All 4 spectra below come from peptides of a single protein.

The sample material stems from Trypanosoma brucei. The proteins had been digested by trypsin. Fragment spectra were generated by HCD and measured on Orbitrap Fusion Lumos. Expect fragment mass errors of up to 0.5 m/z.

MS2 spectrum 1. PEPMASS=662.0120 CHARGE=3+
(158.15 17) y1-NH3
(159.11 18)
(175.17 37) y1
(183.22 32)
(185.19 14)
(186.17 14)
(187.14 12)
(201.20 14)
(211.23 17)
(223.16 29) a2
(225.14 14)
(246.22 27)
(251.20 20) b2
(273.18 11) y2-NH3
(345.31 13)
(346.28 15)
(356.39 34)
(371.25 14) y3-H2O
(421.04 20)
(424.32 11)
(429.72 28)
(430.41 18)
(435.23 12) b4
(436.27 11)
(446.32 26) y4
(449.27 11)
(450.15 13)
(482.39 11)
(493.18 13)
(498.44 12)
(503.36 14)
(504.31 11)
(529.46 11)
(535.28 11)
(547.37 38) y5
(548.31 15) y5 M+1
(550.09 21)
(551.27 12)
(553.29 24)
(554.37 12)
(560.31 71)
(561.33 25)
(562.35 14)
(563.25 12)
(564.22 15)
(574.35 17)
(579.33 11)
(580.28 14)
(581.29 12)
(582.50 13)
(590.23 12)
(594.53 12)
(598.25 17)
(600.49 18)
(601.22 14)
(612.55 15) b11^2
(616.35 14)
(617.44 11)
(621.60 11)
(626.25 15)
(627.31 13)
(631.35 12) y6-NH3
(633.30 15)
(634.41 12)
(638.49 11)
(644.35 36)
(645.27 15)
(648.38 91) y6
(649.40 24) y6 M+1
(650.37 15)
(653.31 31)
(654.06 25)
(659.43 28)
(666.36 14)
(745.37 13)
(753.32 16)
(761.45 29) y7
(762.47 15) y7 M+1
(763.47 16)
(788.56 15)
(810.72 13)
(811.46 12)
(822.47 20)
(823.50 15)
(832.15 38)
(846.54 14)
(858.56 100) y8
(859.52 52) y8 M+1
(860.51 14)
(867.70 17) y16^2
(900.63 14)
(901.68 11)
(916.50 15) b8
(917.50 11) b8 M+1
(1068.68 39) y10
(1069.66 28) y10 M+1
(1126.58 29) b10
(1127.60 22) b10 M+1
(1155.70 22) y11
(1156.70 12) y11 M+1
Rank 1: YSIAEQHSPLPLTTGVDR
Confidence: very high, 99%

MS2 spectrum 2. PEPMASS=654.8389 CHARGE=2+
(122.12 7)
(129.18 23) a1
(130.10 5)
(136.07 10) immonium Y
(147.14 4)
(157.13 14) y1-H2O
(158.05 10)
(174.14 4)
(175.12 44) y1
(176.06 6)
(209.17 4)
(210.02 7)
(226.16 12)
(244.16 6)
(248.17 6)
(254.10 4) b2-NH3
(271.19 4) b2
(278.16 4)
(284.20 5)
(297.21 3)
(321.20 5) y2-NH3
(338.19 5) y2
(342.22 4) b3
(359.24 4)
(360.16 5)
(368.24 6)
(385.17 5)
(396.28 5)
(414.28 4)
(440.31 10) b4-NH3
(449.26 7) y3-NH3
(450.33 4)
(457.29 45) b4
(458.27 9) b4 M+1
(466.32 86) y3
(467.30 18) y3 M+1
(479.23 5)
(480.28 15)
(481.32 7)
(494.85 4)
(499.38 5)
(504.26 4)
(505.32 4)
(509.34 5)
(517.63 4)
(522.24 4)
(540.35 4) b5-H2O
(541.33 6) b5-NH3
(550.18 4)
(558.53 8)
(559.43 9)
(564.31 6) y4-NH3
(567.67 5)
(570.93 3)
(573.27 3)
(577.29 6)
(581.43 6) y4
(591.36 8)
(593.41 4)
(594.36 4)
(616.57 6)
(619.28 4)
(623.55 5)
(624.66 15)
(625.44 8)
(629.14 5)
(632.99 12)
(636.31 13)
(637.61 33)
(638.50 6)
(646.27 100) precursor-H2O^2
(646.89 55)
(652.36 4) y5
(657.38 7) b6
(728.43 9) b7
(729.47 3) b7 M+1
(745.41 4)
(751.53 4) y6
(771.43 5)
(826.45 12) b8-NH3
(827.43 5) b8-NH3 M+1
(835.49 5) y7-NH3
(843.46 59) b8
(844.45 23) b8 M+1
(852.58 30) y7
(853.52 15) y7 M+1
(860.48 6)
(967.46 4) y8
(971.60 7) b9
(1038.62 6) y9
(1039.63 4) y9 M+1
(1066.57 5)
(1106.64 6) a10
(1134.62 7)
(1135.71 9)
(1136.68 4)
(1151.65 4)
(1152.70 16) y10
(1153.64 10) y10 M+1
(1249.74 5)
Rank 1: RNADTVADKYR
Confidence: very high, 99%

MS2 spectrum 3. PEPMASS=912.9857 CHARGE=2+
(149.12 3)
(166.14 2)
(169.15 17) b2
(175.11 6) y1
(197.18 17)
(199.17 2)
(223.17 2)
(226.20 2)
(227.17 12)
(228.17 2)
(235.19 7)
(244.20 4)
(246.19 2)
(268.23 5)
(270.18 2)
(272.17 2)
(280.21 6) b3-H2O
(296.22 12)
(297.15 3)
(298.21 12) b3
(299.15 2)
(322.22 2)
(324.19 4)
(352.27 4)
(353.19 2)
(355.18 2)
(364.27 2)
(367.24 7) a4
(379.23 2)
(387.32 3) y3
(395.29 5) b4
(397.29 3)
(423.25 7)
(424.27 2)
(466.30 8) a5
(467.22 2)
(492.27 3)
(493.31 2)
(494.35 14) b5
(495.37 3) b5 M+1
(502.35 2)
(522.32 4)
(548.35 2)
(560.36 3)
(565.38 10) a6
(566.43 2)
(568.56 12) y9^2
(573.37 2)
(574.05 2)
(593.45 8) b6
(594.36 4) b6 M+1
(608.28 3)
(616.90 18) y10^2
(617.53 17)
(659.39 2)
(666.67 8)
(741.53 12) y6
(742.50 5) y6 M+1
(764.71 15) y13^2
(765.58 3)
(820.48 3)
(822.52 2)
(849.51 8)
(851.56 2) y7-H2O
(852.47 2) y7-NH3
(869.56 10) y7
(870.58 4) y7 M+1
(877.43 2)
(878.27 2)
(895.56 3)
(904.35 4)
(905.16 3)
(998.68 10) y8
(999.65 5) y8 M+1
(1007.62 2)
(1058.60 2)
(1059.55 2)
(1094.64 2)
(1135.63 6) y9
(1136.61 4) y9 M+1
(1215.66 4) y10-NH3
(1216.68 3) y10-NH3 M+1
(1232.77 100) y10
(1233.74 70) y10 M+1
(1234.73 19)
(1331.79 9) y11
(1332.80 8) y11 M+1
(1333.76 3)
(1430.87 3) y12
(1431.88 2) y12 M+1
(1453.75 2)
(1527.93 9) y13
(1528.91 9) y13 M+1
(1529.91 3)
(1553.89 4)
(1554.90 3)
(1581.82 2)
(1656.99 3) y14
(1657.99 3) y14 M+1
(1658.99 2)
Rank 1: APEPVVPHEQPQEVLR
Confidence: very high, 99%

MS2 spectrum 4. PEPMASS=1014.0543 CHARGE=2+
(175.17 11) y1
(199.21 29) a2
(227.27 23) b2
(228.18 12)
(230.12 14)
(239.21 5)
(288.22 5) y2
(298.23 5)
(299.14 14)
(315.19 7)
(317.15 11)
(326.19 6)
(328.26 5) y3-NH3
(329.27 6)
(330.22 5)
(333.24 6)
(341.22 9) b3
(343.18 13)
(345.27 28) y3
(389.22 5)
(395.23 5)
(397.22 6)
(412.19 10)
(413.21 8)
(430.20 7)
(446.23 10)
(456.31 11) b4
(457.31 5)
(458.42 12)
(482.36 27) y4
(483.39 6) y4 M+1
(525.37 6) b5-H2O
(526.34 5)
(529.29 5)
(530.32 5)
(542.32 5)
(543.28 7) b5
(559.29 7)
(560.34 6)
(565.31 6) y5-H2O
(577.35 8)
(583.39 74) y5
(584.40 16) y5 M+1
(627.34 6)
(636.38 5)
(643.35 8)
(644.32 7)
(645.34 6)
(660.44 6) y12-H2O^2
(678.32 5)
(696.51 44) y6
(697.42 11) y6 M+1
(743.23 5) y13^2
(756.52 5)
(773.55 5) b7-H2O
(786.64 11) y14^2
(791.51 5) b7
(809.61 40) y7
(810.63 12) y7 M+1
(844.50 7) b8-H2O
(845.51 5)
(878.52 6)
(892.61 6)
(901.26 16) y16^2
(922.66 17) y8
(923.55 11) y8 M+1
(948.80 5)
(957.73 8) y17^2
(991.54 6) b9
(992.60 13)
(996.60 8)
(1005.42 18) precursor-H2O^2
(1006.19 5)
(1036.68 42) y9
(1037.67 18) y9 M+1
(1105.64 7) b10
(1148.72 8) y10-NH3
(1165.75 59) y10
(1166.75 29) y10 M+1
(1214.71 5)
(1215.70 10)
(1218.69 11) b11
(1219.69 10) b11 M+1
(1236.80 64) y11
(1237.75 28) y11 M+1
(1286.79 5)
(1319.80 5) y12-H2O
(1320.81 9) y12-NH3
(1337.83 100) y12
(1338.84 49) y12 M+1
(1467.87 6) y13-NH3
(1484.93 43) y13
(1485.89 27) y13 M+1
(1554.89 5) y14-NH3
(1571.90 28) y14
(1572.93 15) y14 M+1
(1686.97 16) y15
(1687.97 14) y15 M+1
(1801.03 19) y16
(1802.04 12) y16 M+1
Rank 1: ILNDSFTAENLLITHGLR
Confidence: very high, 99%

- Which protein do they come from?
  Uncharacterized protein (30M24.380, Q586P5).

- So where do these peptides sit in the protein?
  YSIAEQHSPLPLTTGVDR (215-232), ILNDSFTAENLLITHGLR (245-262), APEPVVPHEQPQEVLR (675-690), RNADTVADKYR (990-1000).

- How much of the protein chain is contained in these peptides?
  63 out of 1181 residues (5%).